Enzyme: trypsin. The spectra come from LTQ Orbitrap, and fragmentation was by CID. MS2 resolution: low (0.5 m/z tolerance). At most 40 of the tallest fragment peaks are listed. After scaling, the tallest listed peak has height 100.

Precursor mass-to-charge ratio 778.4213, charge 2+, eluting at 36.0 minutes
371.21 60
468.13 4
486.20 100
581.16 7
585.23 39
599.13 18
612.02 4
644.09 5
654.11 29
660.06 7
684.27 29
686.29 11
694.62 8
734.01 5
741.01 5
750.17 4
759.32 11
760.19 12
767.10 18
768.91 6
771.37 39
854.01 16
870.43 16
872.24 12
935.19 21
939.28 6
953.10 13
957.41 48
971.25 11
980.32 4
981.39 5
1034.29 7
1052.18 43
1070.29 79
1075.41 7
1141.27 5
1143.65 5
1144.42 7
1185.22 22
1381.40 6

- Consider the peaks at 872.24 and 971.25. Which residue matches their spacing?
  Difference 99.01, in line with valine (V) (residue mass 99.07).

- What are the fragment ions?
  - y3, 371.21
- y5, 585.23
- y6, 684.27
- y7, 771.37
- y8, 870.43
- y9, 957.41
- b6, 599.13
- b7, 686.29
- b9, 872.24
- b10, 971.25
- b12, 1185.22
- b14, 1381.40
- y9-H2O, 939.28
- y14-H2O 2+, 741.01
- b6-H2O, 581.16
- b8-H2O, 767.10
- y4 or b5, 486.20
- y10 or b11, 1070.29

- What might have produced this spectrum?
  GLEDAISVSVVDPVR, probability 0.99

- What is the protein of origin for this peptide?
  YqjG-type gamma-glutamylcysteinyl-hydroquinonereductase (VNG_2281C, Q9HN26, Halobacterium salinarum), residues 68 to 82.